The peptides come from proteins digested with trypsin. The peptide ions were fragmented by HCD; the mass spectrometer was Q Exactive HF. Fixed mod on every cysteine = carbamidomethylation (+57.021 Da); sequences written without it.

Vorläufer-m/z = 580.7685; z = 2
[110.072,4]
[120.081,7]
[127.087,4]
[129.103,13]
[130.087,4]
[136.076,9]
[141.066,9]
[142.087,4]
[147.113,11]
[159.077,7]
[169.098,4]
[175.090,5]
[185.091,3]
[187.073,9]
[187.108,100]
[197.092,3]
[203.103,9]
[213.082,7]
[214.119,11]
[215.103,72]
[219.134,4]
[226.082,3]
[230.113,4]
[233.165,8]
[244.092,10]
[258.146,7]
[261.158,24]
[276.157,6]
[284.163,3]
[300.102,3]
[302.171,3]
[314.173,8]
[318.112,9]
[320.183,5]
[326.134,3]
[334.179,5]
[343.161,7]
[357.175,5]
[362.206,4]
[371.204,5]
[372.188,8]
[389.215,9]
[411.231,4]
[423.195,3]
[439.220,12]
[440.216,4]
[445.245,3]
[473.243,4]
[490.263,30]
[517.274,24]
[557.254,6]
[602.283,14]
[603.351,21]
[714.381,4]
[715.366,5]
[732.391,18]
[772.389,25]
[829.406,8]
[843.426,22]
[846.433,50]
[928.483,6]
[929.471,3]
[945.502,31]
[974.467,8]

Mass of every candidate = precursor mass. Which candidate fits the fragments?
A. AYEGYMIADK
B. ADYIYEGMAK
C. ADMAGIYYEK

Best fit: C

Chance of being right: 0.99
Fragment annotation: 147.113 (y1), 276.157 (y2), 439.220 (y3), 602.283 (y4), 715.366 (y5), 772.389 (y6), 843.426 (y7), 974.467 (y8), 187.073 (b2), 318.112 (b3), 129.103 (y1-H2O), 130.087 (y1-NH3), 258.146 (y2-H2O), 300.102 (b3-H2O), 159.077 (a2), 334.179 (int. GIY), 440.216 (int. IYY), 136.076 (imm(Y))